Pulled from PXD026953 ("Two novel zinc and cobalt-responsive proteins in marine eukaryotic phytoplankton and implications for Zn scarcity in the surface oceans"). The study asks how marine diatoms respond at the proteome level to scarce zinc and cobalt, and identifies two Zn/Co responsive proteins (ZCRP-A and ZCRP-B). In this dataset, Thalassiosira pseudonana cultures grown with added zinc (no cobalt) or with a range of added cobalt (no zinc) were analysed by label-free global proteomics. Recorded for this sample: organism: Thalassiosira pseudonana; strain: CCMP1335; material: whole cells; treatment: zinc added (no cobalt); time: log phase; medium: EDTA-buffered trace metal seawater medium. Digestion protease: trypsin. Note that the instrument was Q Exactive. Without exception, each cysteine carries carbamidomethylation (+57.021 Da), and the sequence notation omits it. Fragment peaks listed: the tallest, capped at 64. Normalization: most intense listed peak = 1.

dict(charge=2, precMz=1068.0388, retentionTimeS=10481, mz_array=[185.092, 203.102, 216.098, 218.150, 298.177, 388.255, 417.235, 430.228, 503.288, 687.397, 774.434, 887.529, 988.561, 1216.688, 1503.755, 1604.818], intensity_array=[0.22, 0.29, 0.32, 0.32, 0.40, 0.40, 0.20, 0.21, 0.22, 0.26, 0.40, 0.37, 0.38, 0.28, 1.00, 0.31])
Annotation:
185.092  b2-H2O
203.102  b2
216.098  internal-TN
218.150  y2
298.177  b3-H2O
388.255  y4
417.235  b4
430.228  internal-TITN
503.288  y5
687.397  y7
774.434  y8
887.529  y9
988.561  y10
1216.688  y12
1503.755  y15
1604.818  y16
Best match: TTITNTGDDDLTLSALDGLAK
Assignment confidence: 0.99
Modified residues: none | Protein match: Uncharacterized protein (THAPSDRAFT_22483, B8C0M3) | Residues: 387-407 | Residues whose order the peaks leave open: I3-T4, G7-D9, D10-L11, A15-L16, G18-L19, A20-K21